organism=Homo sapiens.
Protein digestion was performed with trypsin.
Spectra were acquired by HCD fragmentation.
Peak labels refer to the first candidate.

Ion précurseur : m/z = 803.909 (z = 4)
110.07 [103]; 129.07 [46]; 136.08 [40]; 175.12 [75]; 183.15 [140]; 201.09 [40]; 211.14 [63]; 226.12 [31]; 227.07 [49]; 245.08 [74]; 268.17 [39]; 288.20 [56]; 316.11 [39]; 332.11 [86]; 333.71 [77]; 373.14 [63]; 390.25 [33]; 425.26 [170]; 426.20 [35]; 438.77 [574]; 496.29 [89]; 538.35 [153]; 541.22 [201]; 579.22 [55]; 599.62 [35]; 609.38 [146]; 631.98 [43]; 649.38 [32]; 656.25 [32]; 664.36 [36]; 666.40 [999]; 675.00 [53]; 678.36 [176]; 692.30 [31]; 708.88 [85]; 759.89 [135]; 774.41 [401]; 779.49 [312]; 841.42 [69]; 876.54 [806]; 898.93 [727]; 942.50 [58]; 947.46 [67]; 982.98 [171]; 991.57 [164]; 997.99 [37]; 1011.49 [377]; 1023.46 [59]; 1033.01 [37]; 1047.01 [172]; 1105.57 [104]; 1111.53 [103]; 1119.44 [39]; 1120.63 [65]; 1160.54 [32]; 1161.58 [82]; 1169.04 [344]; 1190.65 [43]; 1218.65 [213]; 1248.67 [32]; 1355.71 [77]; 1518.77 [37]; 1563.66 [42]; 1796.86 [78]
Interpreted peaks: y(1)+ = 175.12 | y(2)+ = 288.20 | y(3)+ = 425.26 | y(4)+ = 538.35 | y(5)+ = 609.38 | y(6)+ = 666.40 | y(6)++ = 333.71 | y(7)+ = 779.49 | y(7)++ = 390.25 | y(8)+ = 876.54 | y(8)++ = 438.77 | y(9)+ = 991.57 | y(9)++ = 496.29 | y(12)+ = 1248.67 | y(14)++ = 708.88 | y(18)++ = 997.99 | b(6)+ = 774.41 | b(8)+ = 942.50 | b(9)+ = 1105.57 | b(10)+ = 1218.65 | b(11)+ = 1355.71 | b(11)++ = 678.36 | b(12)+ = 1518.77 | b(12)++ = 759.89 | b(13)++ = 841.42 | b(14)+ = 1796.86 | b(14)++ = 898.93 | b(14)+++ = 599.62 | b(15)++ = 947.46 | b(15)+++ = 631.98 | b(16)++ = 982.98 | b(17)++ = 1011.49 | b(18)++ = 1047.01 | b(19)++ = 1111.53 | b(20)++ = 1169.04 | a(10)+ = 1190.65 | internal AG = 129.07 | internal PL-CO = 183.15 | internal AE = 201.09 | internal PL = 211.14 | internal PAG = 226.12 | internal ED-H2O = 227.07 | internal ED = 245.08 | internal PLG = 268.17 | internal AED = 316.11 | internal GAED = 373.14 | internal PAGAE = 426.20 | internal PAGAED = 541.22 | internal HYYD = 579.22 | H immonium = 110.07 | Y immonium = 136.08
Leading candidate: FILREDPAYLHYYDPAGAEDPLGAIHLR - secure
Calculated monoisotopic mass: 3211.6091 Da; Intensity explained: 93%; Cleavages seen: 21 of 27; Source protein: Pleckstrin (PLEK, P08567); Order taken from the database: F1-D6, P7-A8